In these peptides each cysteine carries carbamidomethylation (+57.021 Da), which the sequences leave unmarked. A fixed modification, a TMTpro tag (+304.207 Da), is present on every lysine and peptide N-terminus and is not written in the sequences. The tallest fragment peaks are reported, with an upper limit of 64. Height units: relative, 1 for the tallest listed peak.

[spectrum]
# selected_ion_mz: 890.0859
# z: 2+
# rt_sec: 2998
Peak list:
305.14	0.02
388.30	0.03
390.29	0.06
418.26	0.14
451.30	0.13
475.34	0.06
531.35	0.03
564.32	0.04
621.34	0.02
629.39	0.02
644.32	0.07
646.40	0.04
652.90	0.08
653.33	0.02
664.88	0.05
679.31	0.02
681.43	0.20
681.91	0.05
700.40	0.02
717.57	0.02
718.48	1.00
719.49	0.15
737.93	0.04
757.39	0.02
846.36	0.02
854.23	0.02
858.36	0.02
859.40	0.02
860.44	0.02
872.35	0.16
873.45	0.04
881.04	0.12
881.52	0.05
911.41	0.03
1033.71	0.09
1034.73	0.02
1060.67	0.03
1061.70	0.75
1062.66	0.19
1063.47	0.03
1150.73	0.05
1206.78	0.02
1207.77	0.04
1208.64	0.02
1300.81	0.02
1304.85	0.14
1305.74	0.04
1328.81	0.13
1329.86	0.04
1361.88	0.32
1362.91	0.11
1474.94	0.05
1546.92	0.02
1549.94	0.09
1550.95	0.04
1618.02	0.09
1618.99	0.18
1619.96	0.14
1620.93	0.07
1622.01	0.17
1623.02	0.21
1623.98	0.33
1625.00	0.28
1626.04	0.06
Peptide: LGPGKPGLK [very high]
Theoretical neutral mass: 1778.1600 Da
Error: -1.5 ppm
Bonds covered: 8 of 8
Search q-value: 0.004
Protein: Survival motor neuron protein (SMN1, Q16637)
Explained peaks:
| m/z | ion |
|---|---|
| 390.29 | a1 |
| 418.26 | b1 |
| 451.30 | y1 |
| 475.34 | b2 |
| 531.35 | b5^2+ |
| 564.32 | y2 |
| 621.34 | y3 |
| 629.39 | b4 |
| 652.90 | y7^2+ |
| 681.43 | y8^2+ |
| 700.40 | y4-18 |
| 718.48 | y4 |
| 719.49 | y4 isotope |
| 881.04 | parent-18^2+ |
| 1033.71 | a5 |
| 1061.70 | b5 |
| 1062.66 | b5 isotope |
| 1150.73 | y5 |
| 1207.77 | y6 |
| 1208.64 | y6 isotope |
| 1304.85 | y7 |
| 1305.74 | y7 isotope |
| 1328.81 | b8 |
| 1329.86 | b8 isotope |
| 1361.88 | y8 |
| 1362.91 | y8 isotope |

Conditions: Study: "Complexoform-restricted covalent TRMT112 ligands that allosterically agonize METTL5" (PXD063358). Sample source (organism): Homo sapiens. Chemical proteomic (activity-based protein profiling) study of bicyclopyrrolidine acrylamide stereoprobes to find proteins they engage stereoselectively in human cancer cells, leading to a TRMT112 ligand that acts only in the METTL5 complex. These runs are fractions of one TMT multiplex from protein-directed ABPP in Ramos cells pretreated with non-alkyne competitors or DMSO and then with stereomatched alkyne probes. Sample details: strain: Ramos; material: cells; extract: streptavidin enrichment of probe-labelled proteins (protein-directed ABPP); method: TMT multiplex, MS3, Orbitrap; multiplexed conditions: DMSO or competitors FWG-1A, FWG-1B, FWG-2A, FWG-2B (50 µM, 3 h) followed by alkyne probes FWG-3A, FWG-3B, FWG-4A, FWG-4B (10 µM, 1 h); fraction: 01. Proteins were proteolysed with trypsin. Fragmentation was done with CID. MS2 resolution: low (0.5 m/z tolerance).